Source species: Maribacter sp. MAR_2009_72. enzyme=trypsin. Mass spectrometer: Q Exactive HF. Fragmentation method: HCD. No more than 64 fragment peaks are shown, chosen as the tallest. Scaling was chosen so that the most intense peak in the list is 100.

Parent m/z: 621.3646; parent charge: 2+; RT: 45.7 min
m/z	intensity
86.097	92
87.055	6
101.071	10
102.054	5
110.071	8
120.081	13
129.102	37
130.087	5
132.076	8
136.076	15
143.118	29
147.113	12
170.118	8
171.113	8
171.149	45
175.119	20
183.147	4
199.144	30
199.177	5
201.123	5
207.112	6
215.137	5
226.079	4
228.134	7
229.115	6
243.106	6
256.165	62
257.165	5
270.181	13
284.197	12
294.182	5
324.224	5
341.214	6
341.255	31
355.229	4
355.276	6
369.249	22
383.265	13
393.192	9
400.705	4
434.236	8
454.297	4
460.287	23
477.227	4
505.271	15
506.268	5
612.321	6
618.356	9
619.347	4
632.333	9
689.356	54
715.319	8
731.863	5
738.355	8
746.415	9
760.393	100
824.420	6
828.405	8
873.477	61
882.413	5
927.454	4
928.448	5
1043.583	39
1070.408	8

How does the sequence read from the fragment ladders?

In neutral form, the 2+ precursor at m/z 621.3646 has a mass of 1240.715 Da.

Starting from water plus a proton (19.018), the y series reads from the C-terminus:
y1 175.119: +156.101 = R
y? 460.287: +285.168 = a gap (residues unknown)
y? 632.333: +172.046 = possibly D + G
y? 689.356: +57.023 = G
y? 760.393: +71.037 = A
y? 873.477: +113.084 = L/I
y? 1043.583: +170.106 = possibly A + V, or G + L/I
MH+ exceeds the last y ion by 198.14, corresponding to perhaps V + V

b series, reading in from the N-terminus, initial value a proton (1.007):
b2 199.144: +198.137 = perhaps V + V
b3 256.165: +57.021 = G
b4 369.249: +113.084 = L/I

These steps get as far as <198.137>GLLAG<172.046><285.168>R, leaving the gaps open. Any L could be I.

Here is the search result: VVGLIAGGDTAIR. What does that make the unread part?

198.137: VV, 198.137 by calculation
172.046: GD, 172.048 by calculation
285.168: TAI, 285.169 by calculation
Whole peptide: calculated 1240.714 Da, measured 1240.715.

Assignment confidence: near certain, 99%
Assigned peaks:
760.393: y8
86.097: Imm-L/I
256.165: b3
873.477: y9
689.356: y7
171.149: a2
1043.583: y11
341.255: a4
199.144: b2
143.118: GL-28 internal
460.287: y4
369.249: b4
175.119: y1
270.181: VGL internal
383.265: VGLI internal
284.197: GLI internal
632.333: y6
171.113: GL internal